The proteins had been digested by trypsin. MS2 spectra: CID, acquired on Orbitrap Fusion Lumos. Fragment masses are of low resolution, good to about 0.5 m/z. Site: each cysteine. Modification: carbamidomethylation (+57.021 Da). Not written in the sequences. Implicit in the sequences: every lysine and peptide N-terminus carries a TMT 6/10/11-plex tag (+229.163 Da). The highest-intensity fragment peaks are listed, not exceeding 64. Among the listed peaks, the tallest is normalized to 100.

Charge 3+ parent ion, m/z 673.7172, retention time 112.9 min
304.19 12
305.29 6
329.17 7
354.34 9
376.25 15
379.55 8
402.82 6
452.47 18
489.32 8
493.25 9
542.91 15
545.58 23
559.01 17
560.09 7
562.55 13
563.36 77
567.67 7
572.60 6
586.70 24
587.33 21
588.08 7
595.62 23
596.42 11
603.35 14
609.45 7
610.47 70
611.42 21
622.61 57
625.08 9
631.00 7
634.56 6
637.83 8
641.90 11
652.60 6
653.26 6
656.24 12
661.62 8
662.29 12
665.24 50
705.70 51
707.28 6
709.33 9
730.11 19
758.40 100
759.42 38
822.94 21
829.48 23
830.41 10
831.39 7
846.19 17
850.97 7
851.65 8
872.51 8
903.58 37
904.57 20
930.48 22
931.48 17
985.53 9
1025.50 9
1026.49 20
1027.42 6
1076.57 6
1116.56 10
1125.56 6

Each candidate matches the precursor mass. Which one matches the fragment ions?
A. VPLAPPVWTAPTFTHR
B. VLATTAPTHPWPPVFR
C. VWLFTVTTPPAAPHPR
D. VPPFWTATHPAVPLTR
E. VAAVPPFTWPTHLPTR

Best fit: A
Matched b and y ions: 14 for A, 4 for B, 5 for C, 4 for D and 3 for E.

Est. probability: 99%
Peak identities: b1 = 329.17, b7²⁺ = 452.47, b8²⁺ = 545.58, y9²⁺ = 559.01, b4 = 610.47, b4 isotope = 611.42, b10-H2O²⁺ = 622.61, y12²⁺ = 705.70, y6 = 758.40, y6 isotope = 759.42, y7 = 829.48, y7 isotope = 830.41, y15²⁺ = 846.19, b7 = 903.58, b7 isotope = 904.57, y8 = 930.48, y8 isotope = 931.48, y9 = 1116.56